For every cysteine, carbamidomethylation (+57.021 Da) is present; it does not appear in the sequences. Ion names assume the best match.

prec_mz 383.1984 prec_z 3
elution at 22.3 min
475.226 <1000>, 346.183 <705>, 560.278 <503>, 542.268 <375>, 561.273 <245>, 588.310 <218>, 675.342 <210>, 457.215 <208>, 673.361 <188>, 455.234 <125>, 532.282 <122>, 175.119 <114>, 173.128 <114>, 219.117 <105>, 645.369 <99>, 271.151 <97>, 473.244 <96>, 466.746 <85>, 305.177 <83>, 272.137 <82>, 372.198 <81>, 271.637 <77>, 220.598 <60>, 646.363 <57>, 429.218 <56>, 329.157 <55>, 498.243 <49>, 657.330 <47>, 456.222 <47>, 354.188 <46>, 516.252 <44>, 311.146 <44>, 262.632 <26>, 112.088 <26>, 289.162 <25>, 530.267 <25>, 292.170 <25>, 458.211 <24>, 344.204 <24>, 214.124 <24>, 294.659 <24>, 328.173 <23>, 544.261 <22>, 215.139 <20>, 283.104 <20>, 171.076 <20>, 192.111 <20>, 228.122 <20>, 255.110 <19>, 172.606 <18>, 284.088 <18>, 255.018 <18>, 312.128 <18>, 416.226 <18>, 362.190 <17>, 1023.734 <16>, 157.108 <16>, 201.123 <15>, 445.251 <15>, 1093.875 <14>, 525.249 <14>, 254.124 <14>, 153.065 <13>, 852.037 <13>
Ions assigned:
y4	475.226
y3	346.183
b5	560.278
b5-H2O	542.268
y5	588.310
y6	675.342
y4-H2O	457.215
b6	673.361
b4-H2O	455.234
a5	532.282
y1	175.119
SL-CO internal	173.128
a6	645.369
b2	271.151
b4	473.244
y2-NH3	272.137
b3	372.198
b5-H2O 2+	271.637
y3-NH3	329.157
y6-H2O	657.330
b4-NH3	456.222
b3-H2O	354.188
imm. R-NH3	112.088
y2	289.162
a3	344.204
y5 2+	294.659
y3-H2O	328.173
b4-H2O 2+	228.122
y1-H2O	157.108
SL internal	201.123
a4	445.251
b2-NH3	254.124
Putative peptide: RNTTSLEGNR, confident, 99%
Modified residues: none
Calculated monoisotopic mass: 1146.5741 Da
Precursor error: -0.7 ppm
Share of listed intensity explained: 79%
Residues whose order the peaks leave open: R1-N2

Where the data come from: Source organism: Homo sapiens. Peptides were produced with trypsin as the protease. The experiment used HCD for fragmentation.